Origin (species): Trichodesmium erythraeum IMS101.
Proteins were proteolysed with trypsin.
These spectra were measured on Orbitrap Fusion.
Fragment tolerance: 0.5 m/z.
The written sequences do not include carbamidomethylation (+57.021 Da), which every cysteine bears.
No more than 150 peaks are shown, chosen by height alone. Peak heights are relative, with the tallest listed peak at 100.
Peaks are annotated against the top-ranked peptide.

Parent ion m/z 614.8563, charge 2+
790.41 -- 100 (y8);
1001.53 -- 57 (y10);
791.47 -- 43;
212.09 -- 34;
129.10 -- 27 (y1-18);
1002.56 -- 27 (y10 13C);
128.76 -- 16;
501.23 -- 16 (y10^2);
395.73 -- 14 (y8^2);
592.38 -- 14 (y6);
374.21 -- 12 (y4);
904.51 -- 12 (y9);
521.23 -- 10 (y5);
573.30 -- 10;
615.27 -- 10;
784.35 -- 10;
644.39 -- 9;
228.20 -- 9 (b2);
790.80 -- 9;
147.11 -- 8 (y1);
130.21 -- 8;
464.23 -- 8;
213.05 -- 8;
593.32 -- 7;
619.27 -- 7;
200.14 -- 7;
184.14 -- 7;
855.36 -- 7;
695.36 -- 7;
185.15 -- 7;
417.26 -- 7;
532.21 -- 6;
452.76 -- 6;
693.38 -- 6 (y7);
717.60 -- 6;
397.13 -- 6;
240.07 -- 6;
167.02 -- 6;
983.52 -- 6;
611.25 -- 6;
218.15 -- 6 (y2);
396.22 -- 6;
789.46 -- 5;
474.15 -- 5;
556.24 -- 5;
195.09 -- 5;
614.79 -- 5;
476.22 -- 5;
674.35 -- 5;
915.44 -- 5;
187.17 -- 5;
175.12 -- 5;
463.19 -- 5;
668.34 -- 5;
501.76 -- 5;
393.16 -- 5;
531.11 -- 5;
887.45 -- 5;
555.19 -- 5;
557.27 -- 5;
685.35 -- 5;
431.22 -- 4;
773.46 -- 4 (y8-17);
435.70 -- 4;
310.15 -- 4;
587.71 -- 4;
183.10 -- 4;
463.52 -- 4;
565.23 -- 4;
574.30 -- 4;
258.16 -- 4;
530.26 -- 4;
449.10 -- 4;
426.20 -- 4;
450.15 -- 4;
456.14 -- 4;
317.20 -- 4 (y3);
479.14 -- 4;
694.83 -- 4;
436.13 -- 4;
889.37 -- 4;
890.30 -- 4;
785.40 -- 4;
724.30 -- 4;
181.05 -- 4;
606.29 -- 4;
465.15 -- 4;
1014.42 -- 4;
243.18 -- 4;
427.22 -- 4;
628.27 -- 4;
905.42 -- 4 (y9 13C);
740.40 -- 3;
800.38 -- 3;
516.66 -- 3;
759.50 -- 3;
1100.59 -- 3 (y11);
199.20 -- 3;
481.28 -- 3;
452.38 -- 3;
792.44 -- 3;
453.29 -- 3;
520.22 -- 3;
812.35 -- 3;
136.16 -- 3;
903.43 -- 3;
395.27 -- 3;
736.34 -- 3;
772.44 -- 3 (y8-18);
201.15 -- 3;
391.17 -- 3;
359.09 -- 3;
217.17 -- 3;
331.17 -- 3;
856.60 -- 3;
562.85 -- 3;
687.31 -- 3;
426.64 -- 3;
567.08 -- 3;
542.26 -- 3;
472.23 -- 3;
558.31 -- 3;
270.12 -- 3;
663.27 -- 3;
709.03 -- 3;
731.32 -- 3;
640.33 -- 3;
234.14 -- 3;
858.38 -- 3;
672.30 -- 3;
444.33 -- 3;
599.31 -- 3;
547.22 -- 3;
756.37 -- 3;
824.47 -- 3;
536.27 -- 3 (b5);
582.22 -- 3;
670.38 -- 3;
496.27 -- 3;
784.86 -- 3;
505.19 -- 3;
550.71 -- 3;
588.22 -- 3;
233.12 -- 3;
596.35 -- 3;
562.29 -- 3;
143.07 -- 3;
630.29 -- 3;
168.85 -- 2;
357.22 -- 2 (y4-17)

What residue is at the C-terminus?
Lysine, i.e. K.

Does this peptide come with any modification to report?
None to report.

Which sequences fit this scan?
  KVPNPTAFGVAK	99%